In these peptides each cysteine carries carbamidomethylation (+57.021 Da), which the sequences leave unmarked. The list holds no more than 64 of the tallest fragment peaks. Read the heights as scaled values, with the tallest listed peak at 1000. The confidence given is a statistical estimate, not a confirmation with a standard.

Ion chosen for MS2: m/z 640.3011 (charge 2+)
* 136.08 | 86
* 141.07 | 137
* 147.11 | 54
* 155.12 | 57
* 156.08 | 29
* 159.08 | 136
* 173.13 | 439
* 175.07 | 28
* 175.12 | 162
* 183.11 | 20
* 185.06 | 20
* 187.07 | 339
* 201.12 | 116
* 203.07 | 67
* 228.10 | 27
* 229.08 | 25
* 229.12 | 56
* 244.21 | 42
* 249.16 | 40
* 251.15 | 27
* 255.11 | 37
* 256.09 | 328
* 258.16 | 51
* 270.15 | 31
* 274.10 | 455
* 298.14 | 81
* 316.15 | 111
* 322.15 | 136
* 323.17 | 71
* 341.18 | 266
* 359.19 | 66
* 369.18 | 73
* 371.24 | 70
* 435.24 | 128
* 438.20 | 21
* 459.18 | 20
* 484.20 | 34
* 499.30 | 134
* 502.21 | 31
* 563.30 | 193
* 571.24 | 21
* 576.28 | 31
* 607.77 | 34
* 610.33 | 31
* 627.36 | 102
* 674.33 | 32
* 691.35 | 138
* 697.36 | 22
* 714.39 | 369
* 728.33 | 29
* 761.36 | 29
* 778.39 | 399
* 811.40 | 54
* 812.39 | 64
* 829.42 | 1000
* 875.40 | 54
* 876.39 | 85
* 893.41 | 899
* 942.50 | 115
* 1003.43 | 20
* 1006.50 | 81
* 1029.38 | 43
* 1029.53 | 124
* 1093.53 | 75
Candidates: {"ADSIDSQQLM(+15.99)R": "very high"}
Mods: oxidation on M10; Matched intensity: 84%; Backbone bonds with an ion: 9 of 10; Order taken from the database: A1-D2
Marked peaks:
| m/z | ion |
|---|---|
| 159.08 | a2 |
| 173.13 | internal SI-CO |
| 175.07 | internal DS-CO |
| 175.12 | y1 |
| 183.11 | internal SI-H2O |
| 185.06 | internal DS-H2O |
| 187.07 | b2 |
| 201.12 | internal SI |
| 203.07 | internal DS |
| 229.12 | internal ID |
| 256.09 | b3-H2O |
| 258.16 | y2-CH4SO |
| 274.10 | b3 |
| 298.14 | internal DSI-H2O |
| 316.15 | internal DSI |
| 322.15 | y2 |
| 369.18 | b4-H2O |
| 371.24 | y3-CH4SO |
| 435.24 | y3 |
| 438.20 | y7-H2O 2+ |
| 459.18 | internal DSQQ |
| 484.20 | b5-H2O |
| 499.30 | y4-CH4SO |
| 502.21 | b5 |
| 563.30 | y4 |
| 571.24 | b6-H2O |
| 627.36 | y5-CH4SO |
| 674.33 | y5-NH3 |
| 691.35 | y5 |
| 714.39 | y6-CH4SO |
| 761.36 | y6-NH3 |
| 778.39 | y6 |
| 829.42 | y7-CH4SO |
| 875.40 | y7-H2O |
| 876.39 | y7-NH3 |
| 893.41 | y7 |
| 942.50 | y8-CH4SO |
| 1006.50 | y8 |
| 1029.53 | y9-CH4SO |
| 1093.53 | y9 |

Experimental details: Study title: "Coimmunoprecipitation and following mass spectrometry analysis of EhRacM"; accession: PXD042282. This sample is of Entamoeba histolytica HM-1:IMSS origin. Proteins were cut into peptides with trypsin. The experiment used Orbitrap Fusion Lumos as its mass spectrometer.